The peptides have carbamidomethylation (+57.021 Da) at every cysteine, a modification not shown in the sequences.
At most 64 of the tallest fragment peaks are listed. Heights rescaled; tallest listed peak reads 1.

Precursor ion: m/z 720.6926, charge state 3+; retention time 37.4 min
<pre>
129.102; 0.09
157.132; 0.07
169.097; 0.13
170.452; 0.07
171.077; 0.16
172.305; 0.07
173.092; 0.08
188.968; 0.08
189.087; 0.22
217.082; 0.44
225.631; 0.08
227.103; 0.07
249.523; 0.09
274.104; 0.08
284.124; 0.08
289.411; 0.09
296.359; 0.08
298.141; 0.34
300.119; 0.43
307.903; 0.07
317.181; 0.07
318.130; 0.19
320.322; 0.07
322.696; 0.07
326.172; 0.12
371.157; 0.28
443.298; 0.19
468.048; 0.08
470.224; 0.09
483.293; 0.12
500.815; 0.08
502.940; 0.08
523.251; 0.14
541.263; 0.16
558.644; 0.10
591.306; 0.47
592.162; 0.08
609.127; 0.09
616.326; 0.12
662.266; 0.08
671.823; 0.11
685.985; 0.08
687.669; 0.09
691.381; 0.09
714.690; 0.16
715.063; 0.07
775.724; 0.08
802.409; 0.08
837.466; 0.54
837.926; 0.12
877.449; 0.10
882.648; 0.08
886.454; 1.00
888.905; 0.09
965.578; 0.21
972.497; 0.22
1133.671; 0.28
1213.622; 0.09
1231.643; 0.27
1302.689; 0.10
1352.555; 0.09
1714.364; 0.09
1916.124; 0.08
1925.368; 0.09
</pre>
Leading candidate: SETAPAETAAPAPVEKS[Phospho]PAKK (prob. 0.90)
Mods: phosphorylation on S17 | Matched intensity: 63% | Bonds covered: 8 of 20 | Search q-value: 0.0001 | Precursor neutral mass: 2159.056 Da
Interpreted peaks: 443.298: y4, 1231.643: y11, 616.326: y11++, 1302.689: y12, 802.409: y15++, 837.926: y16++, 886.454: y17++, 972.497: y19++, 217.082: b2, 318.130: b3, 129.102: y1-H2O, 965.578: y9-H3PO4, 483.293: y9-H3PO4++, 1133.671: y11-H3PO4, 837.466: y17-H3PO4++, 877.449: y17-H2O++, 300.119: b3-H2O, 371.157: b4-H2O, 189.087: a2, 714.690: prec-H2O+++, 169.097: int AP, 173.092: int TA, 298.141: int PAE, 326.172: int PVE, 470.224: int PAETA, 541.263: int PAETAA

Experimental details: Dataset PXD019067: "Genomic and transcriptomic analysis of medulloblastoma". Sample species: Mus musculus. Sample details: material: cerebellar neural progenitor cells (primary culture); extract: phosphopeptides. Digestion protease: trypsin. The data come from LTQ Orbitrap Elite.